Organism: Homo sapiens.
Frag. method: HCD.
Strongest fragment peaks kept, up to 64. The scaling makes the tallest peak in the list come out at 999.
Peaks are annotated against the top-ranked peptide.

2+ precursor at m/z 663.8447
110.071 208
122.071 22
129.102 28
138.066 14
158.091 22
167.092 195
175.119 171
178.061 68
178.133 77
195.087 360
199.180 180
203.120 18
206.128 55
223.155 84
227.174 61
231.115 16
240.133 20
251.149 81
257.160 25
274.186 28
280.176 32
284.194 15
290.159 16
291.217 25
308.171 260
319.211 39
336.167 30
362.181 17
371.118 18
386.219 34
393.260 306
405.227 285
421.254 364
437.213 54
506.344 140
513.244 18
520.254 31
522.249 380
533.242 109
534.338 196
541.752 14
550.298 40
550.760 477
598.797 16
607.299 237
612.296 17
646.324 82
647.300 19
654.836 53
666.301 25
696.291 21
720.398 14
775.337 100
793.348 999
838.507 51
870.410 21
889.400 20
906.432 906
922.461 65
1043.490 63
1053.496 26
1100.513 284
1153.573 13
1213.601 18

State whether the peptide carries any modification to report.
No.

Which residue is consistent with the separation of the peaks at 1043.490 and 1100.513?
The gap amounts to 57.023; the matching residue is glycine (G) at residue mass 57.021.

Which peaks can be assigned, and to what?
175.119 [y1] | 274.186 [y2] | 405.227 [y3] | 520.254 [y4] | 793.348 [y7] | 906.432 [y8] | 1043.490 [y9] | 522.249 [y9(2+)] | 1100.513 [y10] | 550.760 [y10(2+)] | 1213.601 [y11] | 607.299 [y11(2+)] | 227.174 [b2] | 284.194 [b3] | 421.254 [b4] | 534.338 [b5] | 720.398 [b7] | 922.461 [b9] | 1053.496 [b10] | 158.091 [y1-17] | 257.160 [y2-17] | 775.337 [y7-18] | 889.400 [y8-17] | 513.244 [y9-18(2+)] | 541.752 [y10-18(2+)] | 199.180 [a2] | 393.260 [a4] | 506.344 [a5] | 654.836 [precursor-18(2+)] | 167.092 [int(GH-28)] | 195.087 [int(GH)] | 203.120 [int(MV-28)] | 223.155 [int(HI-28)] | 231.115 [int(MV)] | 251.149 [int(HI)] | 308.171 [int(LGH)] | 437.213 [int(GHIE)] | 110.071 [imm(H)]

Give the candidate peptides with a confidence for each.
LLGHIEGSDMVR (high)

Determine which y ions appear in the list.
y1, y2, y3, y4, y7, y8, y9, y10 and y11.

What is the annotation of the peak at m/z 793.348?
The peak at m/z 793.348 is y7: the last 7 residues (EGSDMVR), charge 1+.

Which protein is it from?
Protein O-mannose kinase (POMK, Q9H5K3), residues 292 to 303.